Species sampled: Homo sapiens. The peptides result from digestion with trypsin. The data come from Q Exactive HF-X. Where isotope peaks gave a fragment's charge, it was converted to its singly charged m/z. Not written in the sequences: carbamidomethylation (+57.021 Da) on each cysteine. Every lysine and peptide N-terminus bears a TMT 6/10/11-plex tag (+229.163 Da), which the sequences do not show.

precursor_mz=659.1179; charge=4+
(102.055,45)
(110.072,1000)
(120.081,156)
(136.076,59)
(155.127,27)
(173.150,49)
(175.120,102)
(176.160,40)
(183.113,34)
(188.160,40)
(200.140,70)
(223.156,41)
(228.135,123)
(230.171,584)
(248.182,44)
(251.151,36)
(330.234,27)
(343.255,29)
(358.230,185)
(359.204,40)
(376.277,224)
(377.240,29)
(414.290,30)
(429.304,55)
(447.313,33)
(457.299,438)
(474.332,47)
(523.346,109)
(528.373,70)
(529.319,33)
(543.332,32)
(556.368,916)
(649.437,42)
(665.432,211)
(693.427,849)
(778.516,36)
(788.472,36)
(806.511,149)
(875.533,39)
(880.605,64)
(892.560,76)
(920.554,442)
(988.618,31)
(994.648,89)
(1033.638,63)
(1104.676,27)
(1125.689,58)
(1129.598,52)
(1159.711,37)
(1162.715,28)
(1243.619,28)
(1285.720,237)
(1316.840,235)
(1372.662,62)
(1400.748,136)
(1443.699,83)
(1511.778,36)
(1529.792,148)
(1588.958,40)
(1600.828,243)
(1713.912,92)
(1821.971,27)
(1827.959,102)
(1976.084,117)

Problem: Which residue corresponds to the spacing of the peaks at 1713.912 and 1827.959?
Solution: Observed difference: 114.047. Matching residue: asparagine (N). Residue mass: 114.043.

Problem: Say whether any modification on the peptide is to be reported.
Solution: No modification to report.

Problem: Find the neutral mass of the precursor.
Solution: 2632.442 Da, from (m/z − 1.00728) × 4.

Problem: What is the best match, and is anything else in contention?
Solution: QVVHLNLAEDCMNKFK 0.99

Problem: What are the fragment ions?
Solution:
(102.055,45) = imm E
(110.072,1000) = imm H
(120.081,156) = imm F
(136.076,59) = ?
(155.127,27) = ?
(173.150,49) = ?
(175.120,102) = ?
(176.160,40) = ?
(183.113,34) = ?
(188.160,40) = ?
(200.140,70) = internal LN-CO
(223.156,41) = internal HL-CO
(228.135,123) = internal LN
(230.171,584) = intact tag
(248.182,44) = ?
(251.151,36) = internal HL
(330.234,27) = a1
(343.255,29) = ?
(358.230,185) = b1
(359.204,40) = ?
(376.277,224) = y1
(377.240,29) = ?
(414.290,30) = ?
(429.304,55) = a2
(447.313,33) = ?
(457.299,438) = b2
(474.332,47) = ?
(523.346,109) = y2
(528.373,70) = a3
(529.319,33) = ?
(543.332,32) = ?
(556.368,916) = b3
(649.437,42) = ?
(665.432,211) = a4
(693.427,849) = b4
(778.516,36) = a5
(788.472,36) = ?
(806.511,149) = b5
(875.533,39) = ?
(880.605,64) = y3
(892.560,76) = a6
(920.554,442) = b6
(988.618,31) = ?
(994.648,89) = y4
(1033.638,63) = b7
(1104.676,27) = b8
(1125.689,58) = y5
(1129.598,52) = b15++
(1159.711,37) = ?
(1162.715,28) = ?
(1243.619,28) = ?
(1285.720,237) = y6
(1316.840,235) = ?
(1372.662,62) = ?
(1400.748,136) = y7
(1443.699,83) = ?
(1511.778,36) = y8-H2O
(1529.792,148) = y8
(1588.958,40) = ?
(1600.828,243) = y9
(1713.912,92) = y10
(1821.971,27) = ?
(1827.959,102) = y11
(1976.084,117) = ?

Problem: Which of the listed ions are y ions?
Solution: y1, y2, y3, y4, y5, y6, y7, y8, y9, y10 and y11.